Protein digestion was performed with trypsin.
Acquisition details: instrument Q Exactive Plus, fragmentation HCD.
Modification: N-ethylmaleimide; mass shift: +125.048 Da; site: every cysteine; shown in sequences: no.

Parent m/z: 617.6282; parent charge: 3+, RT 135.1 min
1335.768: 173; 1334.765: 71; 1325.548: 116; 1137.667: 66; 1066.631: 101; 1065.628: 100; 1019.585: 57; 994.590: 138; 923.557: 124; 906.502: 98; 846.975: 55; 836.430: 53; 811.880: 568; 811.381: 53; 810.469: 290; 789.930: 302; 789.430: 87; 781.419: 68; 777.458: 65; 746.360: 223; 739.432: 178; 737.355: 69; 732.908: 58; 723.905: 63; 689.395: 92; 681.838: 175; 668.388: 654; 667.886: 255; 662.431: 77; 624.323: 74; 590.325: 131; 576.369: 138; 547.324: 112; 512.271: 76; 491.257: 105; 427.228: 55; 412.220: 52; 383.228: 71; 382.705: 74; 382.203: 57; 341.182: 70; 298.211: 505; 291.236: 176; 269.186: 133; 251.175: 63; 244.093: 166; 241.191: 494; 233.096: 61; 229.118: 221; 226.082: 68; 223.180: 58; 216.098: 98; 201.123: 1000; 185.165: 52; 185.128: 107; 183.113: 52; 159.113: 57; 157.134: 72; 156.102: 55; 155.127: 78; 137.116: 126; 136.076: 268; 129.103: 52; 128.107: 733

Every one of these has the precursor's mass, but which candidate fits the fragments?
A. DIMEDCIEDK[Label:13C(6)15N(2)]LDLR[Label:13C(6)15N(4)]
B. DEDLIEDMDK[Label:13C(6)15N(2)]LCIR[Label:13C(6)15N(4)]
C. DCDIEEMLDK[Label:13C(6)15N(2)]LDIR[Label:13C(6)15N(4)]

Option A: DIMEDCIEDK[Label:13C(6)15N(2)]LDLR[Label:13C(6)15N(4)]. b and y ions that find a matching peak: 12 for A, 2 for B and 5 for C.

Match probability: 0.99
Peak labels: y1 at 185.128; a2 at 201.123; b2 at 229.118; y2 at 298.211; y9++ at 624.323; y5 at 662.431; y10++ at 681.838; y11-H2O++ at 737.355; y11++ at 746.360; y6 at 777.458; y12++ at 811.880; y7 at 906.502; y8 at 1019.585; b10 at 1325.548